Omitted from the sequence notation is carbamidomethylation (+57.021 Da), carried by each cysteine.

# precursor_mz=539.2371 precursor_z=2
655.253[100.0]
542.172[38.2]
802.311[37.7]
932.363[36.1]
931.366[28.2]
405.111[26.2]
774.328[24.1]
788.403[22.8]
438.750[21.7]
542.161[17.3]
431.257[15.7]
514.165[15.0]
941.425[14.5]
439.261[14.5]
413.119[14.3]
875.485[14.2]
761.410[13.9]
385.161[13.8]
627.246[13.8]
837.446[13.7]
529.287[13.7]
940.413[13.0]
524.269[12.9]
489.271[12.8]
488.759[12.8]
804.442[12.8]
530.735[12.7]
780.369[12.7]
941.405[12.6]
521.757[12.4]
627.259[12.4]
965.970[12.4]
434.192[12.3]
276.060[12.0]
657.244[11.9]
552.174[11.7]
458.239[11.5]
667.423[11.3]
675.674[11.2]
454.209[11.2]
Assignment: HCDELFEK [99%]
Modified residues: only the fixed ones
Calculated monoisotopic mass: 1076.4597 Da
Precursor error: -0.0 ppm
Bond coverage: 4 of 7
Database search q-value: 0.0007
Fragment ions: {"413.119": "b_3+", "514.165": "a_4+", "542.161": "b_4+", "780.369": "y_6+", "802.311": "b_6+"}

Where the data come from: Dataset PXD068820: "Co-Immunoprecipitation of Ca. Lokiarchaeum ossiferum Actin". organism=Candidatus Lokiarchaeum ossiferum. Recorded for this sample: material: formaldehyde-crosslinked cell lysate; treatment: anti-Lokiactin antibody pull-down; extract: immunoprecipitation, on-bead digest. For digestion, trypsin was used. Data acquired on timsTOF HT.